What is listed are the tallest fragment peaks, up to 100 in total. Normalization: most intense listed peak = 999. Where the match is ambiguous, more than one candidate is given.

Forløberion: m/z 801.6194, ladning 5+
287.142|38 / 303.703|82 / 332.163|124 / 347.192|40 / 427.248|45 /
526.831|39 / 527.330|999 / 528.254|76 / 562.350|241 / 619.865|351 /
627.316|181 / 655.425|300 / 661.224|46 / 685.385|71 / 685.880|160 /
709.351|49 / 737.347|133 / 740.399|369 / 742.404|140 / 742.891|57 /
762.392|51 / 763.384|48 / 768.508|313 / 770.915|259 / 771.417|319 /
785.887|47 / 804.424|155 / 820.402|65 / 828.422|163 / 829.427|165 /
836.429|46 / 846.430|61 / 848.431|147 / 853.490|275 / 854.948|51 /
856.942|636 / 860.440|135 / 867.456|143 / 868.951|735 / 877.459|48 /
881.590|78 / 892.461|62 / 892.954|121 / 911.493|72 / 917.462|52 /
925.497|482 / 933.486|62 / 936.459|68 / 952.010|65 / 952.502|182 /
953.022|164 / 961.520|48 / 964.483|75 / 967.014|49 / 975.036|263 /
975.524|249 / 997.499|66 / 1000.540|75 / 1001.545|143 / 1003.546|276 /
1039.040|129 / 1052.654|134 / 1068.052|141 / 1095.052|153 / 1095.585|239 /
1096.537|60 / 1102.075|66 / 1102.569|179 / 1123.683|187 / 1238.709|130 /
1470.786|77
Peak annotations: y5 (527.33), y6 (655.43), y7 (768.51), y8 (881.59), y10 (1052.65), y10²⁺ (526.83), y11 (1123.68), y11²⁺ (562.35), y12 (1238.71), y12²⁺ (619.87), y13²⁺ (685.39), y14²⁺ (742.40), y15²⁺ (770.92), y16²⁺ (828.42), y17²⁺ (856.94), y18²⁺ (892.46), y20²⁺ (964.48), b4 (528.25), b5 (627.32), b6 (740.40), b7 (853.49), b7²⁺ (427.25), b8 (1000.54), b12 (1470.79), b13²⁺ (804.42), b14²⁺ (868.95), b15²⁺ (925.50), b16²⁺ (975.04), b17²⁺ (1003.55), b18²⁺ (1039.04), y15-NH3²⁺ (762.39), y17-NH3²⁺ (848.43), b14-NH3²⁺ (860.44), b20-H2O²⁺ (1102.08), b20-NH3²⁺ (1102.57), y15²⁺ iso1 (771.42)
Ranking: {"QRQDVILFIDEIHEIVGAGSAGDGNMDAGNILKPALAR": "99%"}
Molecular formula: C173H283N51O56S
Theoretical neutral mass: 4003.0585 Da
Intensity explained: 71%
Bond coverage: 25 of 37
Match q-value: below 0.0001
Protein: ATP-dependent Clp protease ATP-binding subunit (IGS65_005135, A0AAX1JZI0)
Position in protein: 221-258
Species: Streptococcus mutans
Precursor neutral mass: 4003.061 Da

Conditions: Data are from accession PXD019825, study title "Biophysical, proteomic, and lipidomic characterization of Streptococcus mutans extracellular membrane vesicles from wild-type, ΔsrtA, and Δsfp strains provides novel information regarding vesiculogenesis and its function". In terms of species, the sample is from Streptococcus mutans serotype C. Sample conditions: material: cytoplasmic membrane; medium: Terleckyj defined medium; genotype: srtA deletion. Digestion was done with trypsin. The spectra were recorded on Q Exactive HF.